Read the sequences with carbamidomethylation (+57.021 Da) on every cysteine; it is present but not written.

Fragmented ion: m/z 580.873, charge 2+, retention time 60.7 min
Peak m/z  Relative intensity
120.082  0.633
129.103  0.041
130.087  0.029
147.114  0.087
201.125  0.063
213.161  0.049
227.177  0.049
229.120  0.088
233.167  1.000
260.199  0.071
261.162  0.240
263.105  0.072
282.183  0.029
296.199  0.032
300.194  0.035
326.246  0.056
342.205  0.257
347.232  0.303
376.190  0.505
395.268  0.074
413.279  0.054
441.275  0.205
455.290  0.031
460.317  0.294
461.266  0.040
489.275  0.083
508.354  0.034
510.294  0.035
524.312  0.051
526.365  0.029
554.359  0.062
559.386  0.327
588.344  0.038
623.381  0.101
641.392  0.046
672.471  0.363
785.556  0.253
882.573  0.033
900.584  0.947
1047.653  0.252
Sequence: LFDLLVLSLK 99%
Modifications: none | Formula: C57H97N11O14 | Theoretical neutral mass: 1159.7216 Da | Protein: Cytoplasmic dynein 2 heavy chain 1 (DYNC2H1, Q8NCM8) | Protein positions: 926-935 | Species: Homo sapiens | Observed mass: 1159.731 Da | Order not shown by the fragments: none
Peak labels:
147.114: y1
260.199: y2
347.232: y3
460.317: y4
559.386: y5
672.471: y6
785.556: y7
900.584: y8
1047.653: y9
261.162: b2
376.190: b3
489.275: b4
129.103: y1-H2O
130.087: y1-NH3
882.573: y8-H2O
233.167: a2
201.125: int LS
213.161: int LV
227.177: int LL
229.120: int DL
263.105: int FD
282.183: int VLS-H2O
300.194: int VLS
326.246: int LLV
342.205: int DLL
413.279: int LVLS
441.275: int DLLV
120.082: immonium F

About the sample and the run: The sample comes from Homo sapiens. Enzyme used for proteolysis: trypsin. Peptides were fragmented with HCD.